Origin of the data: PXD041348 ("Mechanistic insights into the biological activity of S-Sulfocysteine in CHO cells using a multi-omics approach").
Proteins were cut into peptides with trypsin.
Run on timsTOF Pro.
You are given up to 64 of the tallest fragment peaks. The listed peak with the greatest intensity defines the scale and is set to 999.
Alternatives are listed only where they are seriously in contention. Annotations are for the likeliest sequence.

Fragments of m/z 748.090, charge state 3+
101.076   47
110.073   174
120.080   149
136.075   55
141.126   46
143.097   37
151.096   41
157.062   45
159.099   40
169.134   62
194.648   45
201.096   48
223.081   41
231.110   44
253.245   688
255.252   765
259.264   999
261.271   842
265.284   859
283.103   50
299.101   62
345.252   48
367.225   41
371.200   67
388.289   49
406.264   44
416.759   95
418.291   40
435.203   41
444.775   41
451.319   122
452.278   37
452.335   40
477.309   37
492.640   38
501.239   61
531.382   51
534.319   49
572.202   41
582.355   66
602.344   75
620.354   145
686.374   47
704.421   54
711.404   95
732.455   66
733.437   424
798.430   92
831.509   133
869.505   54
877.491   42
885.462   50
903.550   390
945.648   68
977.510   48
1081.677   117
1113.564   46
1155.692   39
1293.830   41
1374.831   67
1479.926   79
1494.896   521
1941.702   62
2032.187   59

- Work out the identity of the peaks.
  * 451.32 = y1
* 582.36 = y2
* 711.40 = y3
* 798.43 = y4
* 885.46 = y5
* 1113.56 = y7
* 620.35 = b3
* 733.44 = b4
* 903.55 = b6
* 602.34 = b3-H2O

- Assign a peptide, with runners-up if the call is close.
  [TMTpro]-VESLVALLNNSSEMK[TMTpro]
Posterior probability: 99%